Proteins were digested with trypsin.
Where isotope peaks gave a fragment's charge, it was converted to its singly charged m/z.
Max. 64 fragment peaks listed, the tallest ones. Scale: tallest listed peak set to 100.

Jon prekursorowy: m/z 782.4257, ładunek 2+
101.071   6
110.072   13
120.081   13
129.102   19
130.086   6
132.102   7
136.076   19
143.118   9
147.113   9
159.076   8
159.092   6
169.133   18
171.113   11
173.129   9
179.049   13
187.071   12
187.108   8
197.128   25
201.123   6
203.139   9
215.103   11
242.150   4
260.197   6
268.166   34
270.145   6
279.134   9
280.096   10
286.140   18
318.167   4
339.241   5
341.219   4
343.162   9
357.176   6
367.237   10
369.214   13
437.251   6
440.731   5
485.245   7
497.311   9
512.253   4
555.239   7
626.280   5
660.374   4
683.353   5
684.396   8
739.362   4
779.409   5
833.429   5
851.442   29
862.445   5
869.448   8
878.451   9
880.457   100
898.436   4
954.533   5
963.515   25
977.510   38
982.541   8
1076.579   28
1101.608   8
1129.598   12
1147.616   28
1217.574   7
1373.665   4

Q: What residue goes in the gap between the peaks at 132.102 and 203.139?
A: The gap equals 71.037 and corresponds to alanine (A), which has a residue mass of 71.037.

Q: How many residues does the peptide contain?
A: A total of 15 residues.

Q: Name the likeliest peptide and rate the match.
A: YGYKPTAVPVAVDAL
Confidence: very strong

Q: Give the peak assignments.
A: y1 +L at 132.10 | y2 +A at 203.14 | y3 +D at 318.17 | y7 at 684.40 | b4 at 512.25 | b8 at 880.46 | b8++ at 440.73 | b9 +P at 977.51 | b10 +V at 1076.58 | b11 +A at 1147.62 | b8-H2O at 862.45 | b11-H2O at 1129.60 | internal AVP at 268.17 | internal PTA at 270.15 | internal AVD at 286.14 | internal AVDA at 357.18 | internal AVPV at 367.24 | internal PTAV at 369.21 | immonium Y at 136.08

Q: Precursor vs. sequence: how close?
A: A theoretical m/z of 782.4245 puts the error at +1.5 ppm.